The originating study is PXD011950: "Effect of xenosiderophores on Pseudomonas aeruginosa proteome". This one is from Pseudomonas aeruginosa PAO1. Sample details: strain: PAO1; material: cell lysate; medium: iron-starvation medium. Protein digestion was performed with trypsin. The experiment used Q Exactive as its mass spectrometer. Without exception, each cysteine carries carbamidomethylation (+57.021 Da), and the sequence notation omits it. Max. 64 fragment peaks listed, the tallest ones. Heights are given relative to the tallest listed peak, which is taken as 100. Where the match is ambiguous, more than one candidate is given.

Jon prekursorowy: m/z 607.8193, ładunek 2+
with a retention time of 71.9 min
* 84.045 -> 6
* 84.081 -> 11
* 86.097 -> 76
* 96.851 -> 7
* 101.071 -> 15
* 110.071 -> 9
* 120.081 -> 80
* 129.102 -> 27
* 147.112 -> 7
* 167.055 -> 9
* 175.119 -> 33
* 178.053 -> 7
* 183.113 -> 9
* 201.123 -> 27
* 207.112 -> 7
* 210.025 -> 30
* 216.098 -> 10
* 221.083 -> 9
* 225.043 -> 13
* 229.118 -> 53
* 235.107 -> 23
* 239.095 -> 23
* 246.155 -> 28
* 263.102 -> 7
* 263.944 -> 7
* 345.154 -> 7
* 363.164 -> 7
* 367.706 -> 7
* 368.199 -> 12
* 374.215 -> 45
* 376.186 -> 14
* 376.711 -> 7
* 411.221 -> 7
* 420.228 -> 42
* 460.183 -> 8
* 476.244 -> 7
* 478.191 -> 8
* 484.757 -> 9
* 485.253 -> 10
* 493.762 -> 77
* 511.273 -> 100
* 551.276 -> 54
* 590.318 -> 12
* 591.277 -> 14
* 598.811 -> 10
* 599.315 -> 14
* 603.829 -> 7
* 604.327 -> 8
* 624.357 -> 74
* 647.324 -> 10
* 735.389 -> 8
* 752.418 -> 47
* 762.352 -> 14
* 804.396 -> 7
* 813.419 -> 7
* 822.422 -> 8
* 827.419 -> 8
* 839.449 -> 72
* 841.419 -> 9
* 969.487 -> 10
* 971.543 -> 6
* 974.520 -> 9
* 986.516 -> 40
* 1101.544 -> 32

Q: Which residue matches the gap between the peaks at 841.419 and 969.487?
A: Gap 128.068: glutamine (Q), residue mass 128.059.

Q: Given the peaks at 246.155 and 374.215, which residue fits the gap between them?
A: Observed 128.060, residue mass 128.059, matched to glutamine (Q).

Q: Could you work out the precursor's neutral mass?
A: 1213.624 Da, found by subtracting 1.00728 from the m/z and multiplying the difference by 2.

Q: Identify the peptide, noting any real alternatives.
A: IDFSQLHQAR
Confidence: very strong

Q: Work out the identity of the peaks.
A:
y1	175.119
y2	246.155
y3	374.215
y4	511.273
y5	624.357
y6	752.418
y6(2+)	376.711
y7	839.449
y7(2+)	420.228
y8	986.516
y8(2+)	493.762
y9	1101.544
y9(2+)	551.276
b2	229.118
b3	376.186
b5	591.277
b7	841.419
b8	969.487
y6-NH3	735.389
y6-NH3(2+)	368.199
y7-NH3	822.422
y7-H2O(2+)	411.221
y8-H2O(2+)	484.757
y8-NH3(2+)	485.253
a2	201.123
precursor-H2O(2+)	598.811
internal FS-CO	207.112
internal SQ	216.098
internal FS	235.107
internal DF	263.102
internal FSQ-H2O	345.154
internal FSQ	363.164
internal DFSQ	478.191
imm. Q-NH3	84.045
imm. L/I	86.097
imm. Q	101.071
imm. H	110.071
imm. F	120.081
precursor-H2O(2+) isotope	599.315